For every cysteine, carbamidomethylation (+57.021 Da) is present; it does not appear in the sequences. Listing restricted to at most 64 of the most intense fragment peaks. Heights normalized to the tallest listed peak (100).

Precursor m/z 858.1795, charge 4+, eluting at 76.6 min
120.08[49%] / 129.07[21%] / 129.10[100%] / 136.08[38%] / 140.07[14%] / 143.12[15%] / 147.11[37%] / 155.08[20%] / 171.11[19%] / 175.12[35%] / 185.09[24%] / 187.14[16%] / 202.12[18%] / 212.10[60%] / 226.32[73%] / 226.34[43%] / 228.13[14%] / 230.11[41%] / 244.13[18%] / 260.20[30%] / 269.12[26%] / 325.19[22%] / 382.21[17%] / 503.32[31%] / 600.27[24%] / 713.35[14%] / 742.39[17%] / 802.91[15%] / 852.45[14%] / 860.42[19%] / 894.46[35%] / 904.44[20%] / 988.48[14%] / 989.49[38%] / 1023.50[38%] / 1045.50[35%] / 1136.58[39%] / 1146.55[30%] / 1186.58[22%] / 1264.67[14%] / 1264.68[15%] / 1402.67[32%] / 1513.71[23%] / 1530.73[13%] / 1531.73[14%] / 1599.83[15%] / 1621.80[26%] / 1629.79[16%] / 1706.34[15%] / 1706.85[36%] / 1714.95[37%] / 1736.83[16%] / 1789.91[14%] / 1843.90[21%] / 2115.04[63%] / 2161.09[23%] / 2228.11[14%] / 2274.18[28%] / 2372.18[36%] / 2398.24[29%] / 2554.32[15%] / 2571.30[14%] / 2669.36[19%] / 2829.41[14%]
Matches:
1. QTIGNSCGTIGLIHAVAN(deam)NQDKLEFEDGSVLK 0.60
2. QTIGNSCGTIGLIHAVANN(deam)QDKLEFEDGSVLK 0.30
3. QTIGNSCGTIGLIHAVANNQ(deam)DKLEFEDGSVLK 0.05
Taxon: Rattus norvegicus
What each peak is under the best match:
- imm F, 120.08
- y_1-H2O, 129.10
- internal-IG-CO, 143.12
- y_1, 147.11
- internal-IG, 171.11
- a_2, 202.12
- b_2-H2O, 212.10
- b_2, 230.11
- internal-DK, 244.13
- y_2, 260.20
- b_3-H2O, 325.19
- b_4-H2O, 382.21
- y_5, 503.32
- b_16-H2O^2+, 802.91
- y_8, 894.46
- y_16^2+, 904.44
- y_18^2+, 989.49
- y_9, 1023.50
- y_10, 1136.58
- y_11, 1264.68
- y_14, 1621.80
- y_15, 1736.83
- y_19, 2115.04
- y_20, 2228.11
- y_22, 2398.24
- y_25, 2669.36
- y_26, 2829.41

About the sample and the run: Taxon: Rattus norvegicus. Conditions of this sample: strain: Brown Norway; material: visual cortex; treatment: orchiectomy. Proteins were digested with trypsin. MS instrument: Orbitrap Exploris 480.